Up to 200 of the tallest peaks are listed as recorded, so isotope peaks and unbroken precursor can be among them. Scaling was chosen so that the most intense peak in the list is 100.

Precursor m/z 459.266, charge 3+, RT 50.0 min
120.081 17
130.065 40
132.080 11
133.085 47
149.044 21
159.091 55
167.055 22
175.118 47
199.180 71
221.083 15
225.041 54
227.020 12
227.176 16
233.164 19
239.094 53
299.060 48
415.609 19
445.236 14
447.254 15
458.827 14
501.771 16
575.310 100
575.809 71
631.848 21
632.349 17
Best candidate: LLFIQAFRPDR, 99%
PTMs: none | Explained intensity: 47% | Cleavages seen: 5 of 10 | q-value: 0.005 | Protein's organism: Xenopus laevis | Observed mass: 1374.776 Da | Order not fixed by the main ion series: Q5-D10
Fragment assignments: 175.118 (y1), 445.236 (y7^2), 501.771 (y8^2), 575.310 (y9^2), 631.848 (y10^2), 227.176 (b2), 199.180 (a2), 120.081 (imm(F)), 575.809 (y9^2 M+1), 632.349 (y10^2 M+1)

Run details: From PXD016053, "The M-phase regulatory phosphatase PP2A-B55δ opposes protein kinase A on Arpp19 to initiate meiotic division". Species: Xenopus laevis. The digesting enzyme was trypsin. Instrument = Q Exactive Plus.